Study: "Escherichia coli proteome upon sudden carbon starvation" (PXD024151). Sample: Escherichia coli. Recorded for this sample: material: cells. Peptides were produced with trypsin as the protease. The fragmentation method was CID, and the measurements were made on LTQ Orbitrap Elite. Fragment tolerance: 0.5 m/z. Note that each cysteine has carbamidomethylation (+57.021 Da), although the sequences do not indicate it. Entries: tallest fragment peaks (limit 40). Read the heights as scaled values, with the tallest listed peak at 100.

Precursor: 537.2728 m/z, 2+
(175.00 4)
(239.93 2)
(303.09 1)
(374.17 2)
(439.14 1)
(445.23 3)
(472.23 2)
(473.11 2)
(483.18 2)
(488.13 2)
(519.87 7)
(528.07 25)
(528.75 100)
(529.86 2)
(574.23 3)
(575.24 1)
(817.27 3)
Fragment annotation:
ion	m/z
y1 +R	175.00
y2 +K	303.09
y3 +A	374.17
y4 +A	445.23
y5 +E	574.23
y7 +NE	817.27
b4-17	483.18
a4	472.23
p-18^2	528.07
y5 isotope	575.24
Likeliest peptide: QQNEEAAKR
Reliability: very high, 99%
Formula: C42H72N16O17; Monoisotopic mass: 1072.5261 Da; Error: +4.6 ppm; Share of listed intensity explained: 29%; Protein match: Dihydrolipoyllysine-residue acetyltransferase component of pyruvate dehydrogenase complex (aceF, P06959); Location: 443-451; Protein's organism: Escherichia coli; Stretches of unproven order: N3-E4